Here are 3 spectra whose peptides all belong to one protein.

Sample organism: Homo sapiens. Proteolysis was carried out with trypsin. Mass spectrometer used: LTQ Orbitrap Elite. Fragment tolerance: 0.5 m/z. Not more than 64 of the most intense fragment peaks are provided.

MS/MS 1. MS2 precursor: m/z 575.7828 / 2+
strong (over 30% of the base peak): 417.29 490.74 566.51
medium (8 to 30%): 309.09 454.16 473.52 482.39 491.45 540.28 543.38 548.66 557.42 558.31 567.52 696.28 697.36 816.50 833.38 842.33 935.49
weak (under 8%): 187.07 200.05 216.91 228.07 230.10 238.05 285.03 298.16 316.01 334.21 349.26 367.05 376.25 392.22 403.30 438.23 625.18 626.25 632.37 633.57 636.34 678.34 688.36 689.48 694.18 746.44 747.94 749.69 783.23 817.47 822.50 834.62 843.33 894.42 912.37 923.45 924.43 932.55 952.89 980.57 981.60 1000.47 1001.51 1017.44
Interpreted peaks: 309.09 is y2 +QR[+6.0201], 438.23 is y3 +E, 696.28 is y5 +EE, 833.38 is y6 +H, 417.29 is y6^2, 980.57 is y7 +F, 490.74 is y7^2, 540.28 is y8^2 +V, 842.33 is b7, 678.34 is y5-H2O, 566.51 is precursor-H2O^2, 697.36 is y5 iso1, 843.33 is b7 iso1, 981.60 is y7 iso1
Assignment: AVFHEEEQR[+6.0201] (prob. 99%)

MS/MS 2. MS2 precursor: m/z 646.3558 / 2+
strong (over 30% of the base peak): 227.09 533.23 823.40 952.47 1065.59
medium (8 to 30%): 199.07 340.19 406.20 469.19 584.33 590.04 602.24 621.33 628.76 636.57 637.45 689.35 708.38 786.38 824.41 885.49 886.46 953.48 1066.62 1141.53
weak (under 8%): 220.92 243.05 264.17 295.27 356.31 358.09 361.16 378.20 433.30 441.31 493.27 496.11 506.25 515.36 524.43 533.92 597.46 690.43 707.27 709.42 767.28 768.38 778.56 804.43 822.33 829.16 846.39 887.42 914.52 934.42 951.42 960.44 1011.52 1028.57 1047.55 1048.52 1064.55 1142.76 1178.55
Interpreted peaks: 264.17 is y2 +LK[+4.0251], 378.20 is y3 +N, 506.25 is y4 +Q, 621.33 is y5 +D, 708.38 is y6 +S, 823.40 is y7 +D, 952.47 is y8 +E, 1065.59 is y9 +I, 533.23 is y9^2, 1178.55 is y10 +L, 590.04 is y10^2, 227.09 is b2 +IL, 340.19 is b3 +I, 469.19 is b4 +E, 584.33 is b5 +D, 786.38 is b7 +SD, 914.52 is b8 +Q, 1028.57 is b9 +N, 1141.53 is b10 +L, 361.16 is y3-NH3, 934.42 is y8-H2O, 1047.55 is y9-H2O, 768.38 is b7-H2O, 1011.52 is b9-NH3, 199.07 is a2, 441.31 is a4, 637.45 is precursor-H2O^2, 709.42 is y6 iso1, 824.41 is y7 iso1, 953.48 is y8 iso1, 1066.62 is y9 iso1
Assignment: ILIEDSDQNLK[+4.0251] (prob. 99%)

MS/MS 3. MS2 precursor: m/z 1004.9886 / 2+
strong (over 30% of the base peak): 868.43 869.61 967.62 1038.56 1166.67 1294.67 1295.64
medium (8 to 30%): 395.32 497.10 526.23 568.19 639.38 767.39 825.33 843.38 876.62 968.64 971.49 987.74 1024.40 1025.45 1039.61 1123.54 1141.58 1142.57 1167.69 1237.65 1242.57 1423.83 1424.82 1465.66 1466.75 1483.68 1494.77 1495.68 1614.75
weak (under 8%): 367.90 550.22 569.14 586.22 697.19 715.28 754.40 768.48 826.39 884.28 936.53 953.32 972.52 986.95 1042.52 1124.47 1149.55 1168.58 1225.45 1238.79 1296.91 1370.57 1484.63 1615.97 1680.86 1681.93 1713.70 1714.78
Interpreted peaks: 395.32 is y3 +VDR[+6.0201], 526.23 is y4 +M, 639.38 is y5 +L, 767.39 is y6 +Q, 868.43 is y7 +T, 967.62 is y8 +V, 1038.56 is y9 +A, 1166.67 is y10 +Q, 1237.65 is y11 +A, 1294.67 is y12 +G, 1423.83 is y13 +E, 1494.77 is y14 +A, 1680.86 is y16 +GE, 876.62 is y17^2 +A, 586.22 is b6, 715.28 is b7 +E, 843.38 is b9 +GA, 971.49 is b10 +Q, 1042.52 is b11 +A, 1141.58 is b12 +V, 1242.57 is b13 +T, 1370.57 is b14 +Q, 1483.68 is b15 +L, 1614.75 is b16 +M, 1713.70 is b17 +V, 1149.55 is y10-NH3, 497.10 is b5-H2O, 568.19 is b6-H2O, 697.19 is b7-H2O, 754.40 is b8-H2O, 825.33 is b9-H2O, 953.32 is b10-H2O, 1024.40 is b11-H2O, 1123.54 is b12-H2O, 1225.45 is b13-NH3, 1465.66 is b15-H2O, 768.48 is y6 iso1, 869.61 is y7 iso1, 968.64 is y8 iso1, 972.52 is b10 iso1, 1039.61 is y9 iso1, 1142.57 is b12 iso1, 1167.69 is y10 iso1, 1238.79 is y11 iso1, 1295.64 is y12 iso1, 1424.82 is y13 iso1, 1466.75 is b15-H2O iso1, 1484.63 is b15 iso1, 1495.68 is y14 iso1, 1681.93 is y16 iso1, 1714.78 is b17 iso1
Assignment: EQAGEAEGAQAVTQLMVDR[+6.0201] (prob. 99%)

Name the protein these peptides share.
AP-3 complex subunit delta-1 (AP3D1, O14617).

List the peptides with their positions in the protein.
ILIEDSDQNLK (310-320), EQAGEAEGAQAVTQLMVDR (538-556), AVFHEEEQR (643-651).

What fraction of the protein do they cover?
39 of its 1153 residues (3%).